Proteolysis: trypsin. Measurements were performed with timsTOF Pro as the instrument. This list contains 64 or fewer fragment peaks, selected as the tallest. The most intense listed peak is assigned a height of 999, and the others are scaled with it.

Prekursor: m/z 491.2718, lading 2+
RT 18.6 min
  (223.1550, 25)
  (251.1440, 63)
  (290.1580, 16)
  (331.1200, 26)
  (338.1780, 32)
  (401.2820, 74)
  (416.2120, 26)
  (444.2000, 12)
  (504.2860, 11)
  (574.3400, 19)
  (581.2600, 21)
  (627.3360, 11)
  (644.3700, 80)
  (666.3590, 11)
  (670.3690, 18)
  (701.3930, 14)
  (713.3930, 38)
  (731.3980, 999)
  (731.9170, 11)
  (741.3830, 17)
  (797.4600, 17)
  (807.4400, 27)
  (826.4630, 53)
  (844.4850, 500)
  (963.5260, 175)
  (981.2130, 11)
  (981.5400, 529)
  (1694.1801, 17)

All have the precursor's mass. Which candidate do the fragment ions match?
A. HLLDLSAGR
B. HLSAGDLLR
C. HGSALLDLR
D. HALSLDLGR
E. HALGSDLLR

B, peptide HLSAGDLLR. The counts of b and y ions that match are 3 for A, 7 for B, 2 for C, 2 for D and 4 for E.

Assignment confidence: 0.99
Assigned peaks: {"a2+": 223.1550, "b2+": 251.1440, "SAGD internal": 331.1200, "b3+": 338.1780, "y3+": 401.2820, "b6+": 581.2600, "y6-NH3+": 627.3360, "y6+": 644.3700, "y7-H2O+": 713.3930, "y7+": 731.3980, "b8+": 807.4400, "y8-H2O+": 826.4630, "y8+": 844.4850, "precursor+": 981.5400}